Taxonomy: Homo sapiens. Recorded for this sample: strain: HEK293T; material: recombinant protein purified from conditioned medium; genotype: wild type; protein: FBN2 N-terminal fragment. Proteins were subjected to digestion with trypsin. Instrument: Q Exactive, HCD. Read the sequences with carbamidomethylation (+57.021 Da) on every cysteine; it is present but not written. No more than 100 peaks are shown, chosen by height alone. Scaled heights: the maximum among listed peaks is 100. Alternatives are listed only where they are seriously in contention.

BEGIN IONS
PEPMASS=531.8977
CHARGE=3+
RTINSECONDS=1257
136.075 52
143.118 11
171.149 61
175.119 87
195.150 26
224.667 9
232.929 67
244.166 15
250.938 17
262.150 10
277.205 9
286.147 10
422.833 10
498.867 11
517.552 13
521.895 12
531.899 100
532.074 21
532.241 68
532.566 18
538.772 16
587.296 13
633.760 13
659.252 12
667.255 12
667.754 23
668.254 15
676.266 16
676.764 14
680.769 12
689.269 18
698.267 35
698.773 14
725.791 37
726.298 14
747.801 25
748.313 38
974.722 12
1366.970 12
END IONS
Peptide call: VVEQMCITQYER with a calcium ion in place of two protons (+37.947 Da) (unlocalised), outside chance, 35%; alternatively something unlisted, favoured, 65%
Neutral mass: 1592.671 Da
Ion assignments: imm(Y) (136.075) | a2 (171.149) | y1 (175.119) | y9^3 (422.833) | prec^3 (531.899) | b5 (587.296) | y9^2 (633.760) | y10-H2O^2 (689.269) | y10^2 (698.267) | y10^2 13C (698.773) | y11^2 (747.801)